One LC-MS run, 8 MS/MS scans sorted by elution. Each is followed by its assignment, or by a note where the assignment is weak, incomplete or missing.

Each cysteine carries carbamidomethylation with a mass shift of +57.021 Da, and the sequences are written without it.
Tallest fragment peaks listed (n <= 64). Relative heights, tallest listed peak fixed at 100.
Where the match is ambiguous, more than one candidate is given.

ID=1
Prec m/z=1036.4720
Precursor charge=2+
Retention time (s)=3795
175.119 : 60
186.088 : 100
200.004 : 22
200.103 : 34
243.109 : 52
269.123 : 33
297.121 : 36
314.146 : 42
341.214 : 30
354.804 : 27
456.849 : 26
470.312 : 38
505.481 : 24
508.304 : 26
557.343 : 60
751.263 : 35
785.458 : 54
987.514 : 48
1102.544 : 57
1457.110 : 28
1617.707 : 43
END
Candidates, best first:
1. NAGAAAGGGGGGGDDSDVESPVVR (very likely)
Labelled peaks: 175.119 = y1, 186.088 = b2, 200.103 = int(AGA), 243.109 = b3, 297.121 = b4-NH3, 314.146 = b4, 470.312 = y4, 557.343 = y5, 785.458 = y7, 987.514 = y9, 1102.544 = y10

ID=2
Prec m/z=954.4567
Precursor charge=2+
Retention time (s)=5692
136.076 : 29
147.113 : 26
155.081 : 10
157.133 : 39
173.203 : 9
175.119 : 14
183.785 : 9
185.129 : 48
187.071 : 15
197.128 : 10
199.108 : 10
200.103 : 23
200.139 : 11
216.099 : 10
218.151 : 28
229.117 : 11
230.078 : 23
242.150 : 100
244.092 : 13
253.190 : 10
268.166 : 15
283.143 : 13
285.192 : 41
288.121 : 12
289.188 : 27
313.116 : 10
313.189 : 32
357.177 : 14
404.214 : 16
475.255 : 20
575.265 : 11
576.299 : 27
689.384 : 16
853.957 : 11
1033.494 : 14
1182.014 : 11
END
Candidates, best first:
1. LAGALDNGYNDDLTADAAK (near certain)
Labelled peaks: 136.076 = Imm-Y, 147.113 = y1, 157.133 = a2, 185.129 = b2, 187.071 = int(AD), 200.103 = int(AGA), 200.139 = y2-H2O, 218.151 = y2, 229.117 = int(LD), 230.078 = int(DN), 242.150 = b3, 285.192 = a4, 288.121 = int(TAD), 289.188 = y3, 313.189 = b4, 357.177 = int(GALD), 404.214 = y4, 475.255 = y5, 576.299 = y6, 689.384 = y7

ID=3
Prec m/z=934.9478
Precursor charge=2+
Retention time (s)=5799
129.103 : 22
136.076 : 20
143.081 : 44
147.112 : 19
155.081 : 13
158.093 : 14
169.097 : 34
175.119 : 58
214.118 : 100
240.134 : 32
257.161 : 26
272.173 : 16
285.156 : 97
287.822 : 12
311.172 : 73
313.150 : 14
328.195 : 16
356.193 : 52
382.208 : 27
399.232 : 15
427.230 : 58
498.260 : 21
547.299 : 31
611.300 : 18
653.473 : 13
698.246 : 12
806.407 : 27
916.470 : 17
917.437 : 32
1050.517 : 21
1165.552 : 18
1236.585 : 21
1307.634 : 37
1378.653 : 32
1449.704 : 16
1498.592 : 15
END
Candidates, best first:
1. AAAAAAAAADTSVTDAAFM[+15.9949]R (very likely)
Labelled peaks: 143.081 = b2, 158.093 = y1-NH3, 175.119 = y1, 214.118 = b3, 257.161 = a4, 285.156 = b4, 328.195 = a5, 356.193 = b5, 399.232 = a6, 427.230 = b6, 547.299 = y5-CH4SO, 611.300 = y5, 1050.517 = y10-CH4SO, 1165.552 = y11-CH4SO, 1236.585 = y12-CH4SO, 1378.653 = y14-CH4SO, 1449.704 = y15-CH4SO

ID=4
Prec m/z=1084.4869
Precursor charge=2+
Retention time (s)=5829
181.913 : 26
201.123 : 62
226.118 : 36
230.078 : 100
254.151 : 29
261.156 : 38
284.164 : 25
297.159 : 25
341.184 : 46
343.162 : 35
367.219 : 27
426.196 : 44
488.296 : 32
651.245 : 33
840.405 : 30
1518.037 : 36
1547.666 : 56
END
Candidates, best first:
1. DNLTLWTSEM[+15.9949]QDDDKNRA (toss-up)
Labelled peaks: 230.078 = b2, 343.162 = b3, 426.196 = b4-H2O, 488.296 = y4, 1547.666 = y13-CH4SO

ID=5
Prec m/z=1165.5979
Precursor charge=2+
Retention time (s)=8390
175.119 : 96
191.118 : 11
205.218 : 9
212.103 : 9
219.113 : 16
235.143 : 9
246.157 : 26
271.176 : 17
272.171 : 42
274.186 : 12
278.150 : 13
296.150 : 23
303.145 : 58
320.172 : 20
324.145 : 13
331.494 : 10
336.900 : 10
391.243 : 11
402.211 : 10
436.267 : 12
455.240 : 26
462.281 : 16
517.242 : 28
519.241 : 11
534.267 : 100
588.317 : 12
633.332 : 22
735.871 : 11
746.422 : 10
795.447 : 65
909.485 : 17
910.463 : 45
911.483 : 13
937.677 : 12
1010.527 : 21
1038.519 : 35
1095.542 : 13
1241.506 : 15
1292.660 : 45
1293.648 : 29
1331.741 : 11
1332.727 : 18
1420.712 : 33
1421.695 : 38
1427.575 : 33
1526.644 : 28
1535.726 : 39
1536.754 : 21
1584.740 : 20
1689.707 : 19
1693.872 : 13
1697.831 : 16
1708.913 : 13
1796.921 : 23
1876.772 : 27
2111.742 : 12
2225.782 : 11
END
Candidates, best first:
1. YRVDVLYEGPLDDTYATAIR (near certain)
Labelled peaks: 175.119 = y1, 271.176 = y2-NH3, 303.145 = b2-NH3, 320.172 = b2, 391.243 = a3, 402.211 = b3-NH3, 517.242 = b4-NH3, 534.267 = b4, 633.332 = b5, 746.422 = b6, 795.447 = y7, 909.485 = b7, 910.463 = y8, 1010.527 = a8, 1038.519 = b8, 1095.542 = b9, 1292.660 = y12, 1420.712 = b12, 1421.695 = y13, 1535.726 = b13, 1584.740 = y14, 1697.831 = y15, 1796.921 = y16

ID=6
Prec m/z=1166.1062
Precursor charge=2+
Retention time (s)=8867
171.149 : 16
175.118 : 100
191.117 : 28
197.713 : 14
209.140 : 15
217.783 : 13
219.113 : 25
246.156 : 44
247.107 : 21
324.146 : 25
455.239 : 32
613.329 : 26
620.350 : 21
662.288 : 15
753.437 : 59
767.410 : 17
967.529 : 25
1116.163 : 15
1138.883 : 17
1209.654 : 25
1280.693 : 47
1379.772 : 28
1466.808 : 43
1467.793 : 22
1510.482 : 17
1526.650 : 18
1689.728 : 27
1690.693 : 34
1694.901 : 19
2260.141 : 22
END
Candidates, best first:
1. YTIGDSDISVALEVDGATHIVR (very likely)
Labelled peaks: 175.118 = y1, 247.107 = b2-H2O, 753.437 = y7, 967.529 = y9, 1209.654 = y11, 1280.693 = y12, 1379.772 = y13, 1694.901 = y16

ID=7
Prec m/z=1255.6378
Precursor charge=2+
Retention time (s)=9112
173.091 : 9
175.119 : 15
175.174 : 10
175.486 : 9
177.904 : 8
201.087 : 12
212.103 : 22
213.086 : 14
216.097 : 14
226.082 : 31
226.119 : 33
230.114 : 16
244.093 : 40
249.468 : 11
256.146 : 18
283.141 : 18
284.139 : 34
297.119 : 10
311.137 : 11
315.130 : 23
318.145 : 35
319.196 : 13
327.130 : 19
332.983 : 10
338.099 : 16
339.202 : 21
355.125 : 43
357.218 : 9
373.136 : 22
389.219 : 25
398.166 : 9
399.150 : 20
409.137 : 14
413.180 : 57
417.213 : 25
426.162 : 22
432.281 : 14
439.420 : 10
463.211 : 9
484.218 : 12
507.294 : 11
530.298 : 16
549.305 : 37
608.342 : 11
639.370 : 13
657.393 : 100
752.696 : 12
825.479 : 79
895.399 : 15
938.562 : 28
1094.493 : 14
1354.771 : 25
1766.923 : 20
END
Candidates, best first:
1. ENEAQTAPWEPGYVLPAPGALTAK (very likely)
Labelled peaks: 173.091 = int(TA), 201.087 = int(EA), 212.103 = int(QT-H2O), 216.097 = a2, 226.082 = b2-H2O, 226.119 = int(APG), 230.114 = int(QT), 244.093 = b2, 256.146 = int(PW-CO), 284.139 = int(PW), 297.119 = int(NEA-H2O), 315.130 = int(NEA), 318.145 = int(PGY), 319.196 = y3, 339.202 = int(PGAL), 355.125 = b3-H2O, 373.136 = b3, 413.180 = int(PWE), 417.213 = int(PGYV), 426.162 = b4-H2O, 432.281 = y4, 484.218 = int(APWE), 507.294 = int(PAPGAL), 530.298 = int(PGYVL), 657.393 = y7, 825.479 = y9, 938.562 = y10, 1354.771 = y14, 1766.923 = y17

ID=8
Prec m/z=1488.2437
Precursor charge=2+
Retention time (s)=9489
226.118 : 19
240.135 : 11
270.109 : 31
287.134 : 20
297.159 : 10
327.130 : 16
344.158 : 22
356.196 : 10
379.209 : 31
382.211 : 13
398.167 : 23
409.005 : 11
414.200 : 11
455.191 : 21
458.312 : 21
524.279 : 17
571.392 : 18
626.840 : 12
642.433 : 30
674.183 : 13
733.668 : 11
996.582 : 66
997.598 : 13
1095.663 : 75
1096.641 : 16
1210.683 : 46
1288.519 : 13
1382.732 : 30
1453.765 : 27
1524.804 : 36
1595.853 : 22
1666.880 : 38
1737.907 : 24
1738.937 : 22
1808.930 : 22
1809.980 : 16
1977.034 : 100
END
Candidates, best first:
1. MAGGEVGPDGQPAAAAAAAGDDVPQEALGLLR (very likely)
Labelled peaks: 226.118 = int(QP), 240.135 = int(PAA), 270.109 = int(GPD), 297.159 = int(QPA), 327.130 = int(GPDG), 382.211 = int(PAAAA), 398.167 = int(PDGQ), 458.312 = y4, 571.392 = y5, 642.433 = y6, 996.582 = y9, 1095.663 = y10, 1210.683 = y11, 1382.732 = y13, 1453.765 = y14, 1524.804 = y15, 1595.853 = y16, 1666.880 = y17, 1737.907 = y18, 1808.930 = y19, 1977.034 = y21

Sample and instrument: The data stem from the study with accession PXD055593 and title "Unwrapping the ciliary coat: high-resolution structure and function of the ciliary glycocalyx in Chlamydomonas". The sample was sourced from Chlamydomonas reinhardtii. The study characterises the ciliary glycocalyx of Chlamydomonas reinhardtii, whose main component is the mucin-like glycoprotein FMG1B, using cryo-EM, cryo-ET and proteomics, and compares wild type with fmg1b and fmg1a-fmg1b mutants. The runs deposited here are in-source CID LC-MS/MS analyses of isolated cilia from the wild-type strain, used to identify N-glycosites of FMG1B. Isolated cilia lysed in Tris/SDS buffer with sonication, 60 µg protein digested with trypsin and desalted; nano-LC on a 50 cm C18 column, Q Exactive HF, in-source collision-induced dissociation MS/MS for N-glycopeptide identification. Recorded for this sample: strain: M32; genotype: wild type; material: isolated cilia. The peptides come from proteins digested with trypsin. MS instrument: Q Exactive HF | fragmentation: HCD.